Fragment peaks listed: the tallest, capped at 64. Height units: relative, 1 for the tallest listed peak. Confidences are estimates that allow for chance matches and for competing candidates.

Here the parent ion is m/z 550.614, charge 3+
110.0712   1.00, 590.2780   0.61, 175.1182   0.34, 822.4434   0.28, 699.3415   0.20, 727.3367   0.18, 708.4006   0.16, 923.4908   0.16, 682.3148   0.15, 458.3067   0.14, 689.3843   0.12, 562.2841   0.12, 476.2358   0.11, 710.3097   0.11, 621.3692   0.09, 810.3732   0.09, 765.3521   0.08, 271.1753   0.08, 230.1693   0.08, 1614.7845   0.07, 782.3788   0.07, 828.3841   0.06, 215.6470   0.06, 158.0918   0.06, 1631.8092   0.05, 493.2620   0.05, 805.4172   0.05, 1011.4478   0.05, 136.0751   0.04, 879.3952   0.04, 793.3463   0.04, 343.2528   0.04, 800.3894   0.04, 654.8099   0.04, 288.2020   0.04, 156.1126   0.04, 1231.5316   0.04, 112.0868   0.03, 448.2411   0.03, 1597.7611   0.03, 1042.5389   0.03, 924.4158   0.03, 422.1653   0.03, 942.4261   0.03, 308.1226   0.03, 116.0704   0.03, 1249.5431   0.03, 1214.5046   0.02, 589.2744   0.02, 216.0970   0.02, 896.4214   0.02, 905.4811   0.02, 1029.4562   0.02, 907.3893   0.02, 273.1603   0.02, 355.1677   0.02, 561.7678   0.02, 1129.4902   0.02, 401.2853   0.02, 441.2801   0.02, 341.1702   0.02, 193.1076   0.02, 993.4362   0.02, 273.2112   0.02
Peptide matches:
  (tmt)-DMNHTNSYGIIR - 0.99
Modifications: a TMT 6/10/11-plex tag on the N-terminus; Elemental formula: C67[13C]4H113N20[15N]O22S; Calculated monoisotopic mass: 1648.8194 Da; Matched intensity: 80%; Backbone bonds with an ion: 10 of 11; Source protein: MPN domain-containing protein (NEMVEDRAFT_v1g185061, A7S335); Position in protein: 960-971; Neutral mass: 1648.820 Da; Residues whose order the peaks leave open: D1-M2
What each peak is:
immonium H: 110.0712
immonium R-NH3: 112.0868
immonium Y: 136.0751
y1-NH3: 158.0918
y1: 175.1182
TN internal: 216.0970
cleaved tag: 230.1693
y2-NH3: 271.1753
y2: 288.2020
SYG internal: 308.1226
b4-H2O^2: 355.1677
y3: 401.2853
NSYG internal: 422.1653
y4-NH3: 441.2801
a2: 448.2411
y4: 458.3067
b2: 476.2358
a3: 562.2841
b3: 590.2780
y5: 621.3692
a4: 699.3415
y6: 708.4006
b4-NH3: 710.3097
b4: 727.3367
a5: 800.3894
y7-NH3: 805.4172
b5-H2O: 810.3732
y7: 822.4434
b5: 828.3841
y8-H2O: 905.4811
y8: 923.4908
b6-H2O: 924.4158
b6: 942.4261
b7-H2O: 1011.4478
b7: 1029.4562
y9-H2O: 1042.5389
b9-H2O: 1231.5316
b9: 1249.5431

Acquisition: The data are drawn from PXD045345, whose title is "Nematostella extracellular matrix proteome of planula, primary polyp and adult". The analysed material came from Nematostella vectensis. Conditions of this sample: material: decellularized mesoglea (extracellular matrix). Protein cleavage by trypsin. The spectra were recorded on Q Exactive.